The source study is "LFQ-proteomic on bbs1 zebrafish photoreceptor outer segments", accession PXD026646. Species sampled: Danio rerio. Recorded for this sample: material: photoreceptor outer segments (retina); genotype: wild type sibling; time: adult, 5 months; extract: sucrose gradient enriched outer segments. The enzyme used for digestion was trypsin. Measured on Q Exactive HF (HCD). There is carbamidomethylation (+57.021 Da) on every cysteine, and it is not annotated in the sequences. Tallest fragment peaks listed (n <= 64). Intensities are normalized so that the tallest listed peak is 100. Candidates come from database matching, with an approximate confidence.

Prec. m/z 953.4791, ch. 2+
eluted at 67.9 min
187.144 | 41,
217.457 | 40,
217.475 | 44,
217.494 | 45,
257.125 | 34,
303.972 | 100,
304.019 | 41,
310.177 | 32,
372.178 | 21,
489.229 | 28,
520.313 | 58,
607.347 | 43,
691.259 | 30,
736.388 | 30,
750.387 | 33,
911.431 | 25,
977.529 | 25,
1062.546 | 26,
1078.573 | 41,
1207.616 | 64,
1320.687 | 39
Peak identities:
- 310.18: y_2
- 520.31: y_4
- 607.35: y_5
- 736.39: y_6
- 977.53: y_8
- 1078.57: y_9
- 1207.62: y_10
- 1320.69: y_11
- 257.13: b_3
- 372.18: internal EEL
Best match: AGQAEELETLQESPIYK - 99%
Monoisotopic mass: 1904.9367 Da
Cleavages seen: 9 of 16
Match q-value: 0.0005
Protein match: Palmitoyl-protein thioesterase 1 (ppt1, F1R8J6)
Location: 246-262
Precursor neutral mass: 1904.944 Da
Residues the ladder does not order: A1-Q3, A4-E6, L10-Q11, P14-I15, Y16-K17